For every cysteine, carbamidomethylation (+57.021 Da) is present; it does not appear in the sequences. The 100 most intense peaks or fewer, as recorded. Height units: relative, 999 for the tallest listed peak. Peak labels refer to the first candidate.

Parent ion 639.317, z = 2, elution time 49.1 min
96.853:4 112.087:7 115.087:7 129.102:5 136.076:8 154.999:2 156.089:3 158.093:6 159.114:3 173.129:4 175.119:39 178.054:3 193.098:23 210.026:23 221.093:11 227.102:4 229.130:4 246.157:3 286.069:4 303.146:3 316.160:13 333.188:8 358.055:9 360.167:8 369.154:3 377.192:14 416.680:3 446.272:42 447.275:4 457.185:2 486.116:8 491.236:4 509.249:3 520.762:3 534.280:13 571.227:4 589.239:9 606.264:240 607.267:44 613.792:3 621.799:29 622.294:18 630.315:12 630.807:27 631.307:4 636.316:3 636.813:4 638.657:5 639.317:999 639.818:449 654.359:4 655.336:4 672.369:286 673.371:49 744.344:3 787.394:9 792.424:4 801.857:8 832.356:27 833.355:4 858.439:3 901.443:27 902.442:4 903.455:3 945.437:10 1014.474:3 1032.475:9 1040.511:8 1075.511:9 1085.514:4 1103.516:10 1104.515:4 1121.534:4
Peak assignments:
175.119  y1 +R
246.157  y2 +A
333.188  y3 +S
446.272  y4 +L
672.369  y6 +PE
787.394  y7 +D
901.443  y8 +N
221.093  b2 +GY
377.192  b3 +R
491.236  b4 +N
606.264  b5 +D
832.356  b7 +PE
416.680  b7++
945.437  b8 +L
1032.475  b9 +S
1103.516  b10 +A
158.093  y1-NH3
229.130  y2-NH3
316.160  y3-NH3
654.359  y6-H2O
655.336  y6-NH3
1040.511  y9-NH3
520.762  y9-NH3++
360.167  b3-NH3
589.239  b5-NH3
1014.474  b9-H2O
193.098  a2
1075.511  a10
630.315  prec-H2O++
630.807  prec-NH3++
639.317  prec++
227.102  int PE
112.087  imm R-NH3
136.076  imm Y
447.275  y4 isotope
607.267  b5 isotope
631.307  prec-NH3++ isotope
639.818  prec++ isotope
673.371  y6 isotope
833.355  b7 isotope
902.442  y8 isotope
1104.515  b10 isotope
Assignment: GYRNDPELSAR, 0.99
Molecular formula: C53H84N18O19; Explained intensity: 93%; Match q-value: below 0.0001; Source protein: Pyochelin synthetase PchE (pchE, G3XCV2); Organism: Pseudomonas aeruginosa; Measured neutral mass: 1276.619 Da

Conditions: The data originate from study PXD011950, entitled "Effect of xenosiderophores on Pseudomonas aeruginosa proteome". Organism of origin: Pseudomonas aeruginosa PAO1. Experimental condition: strain: PAO1; material: cell lysate; medium: iron-starvation medium. Proteins were proteolysed with trypsin. Instrument used: Q Exactive.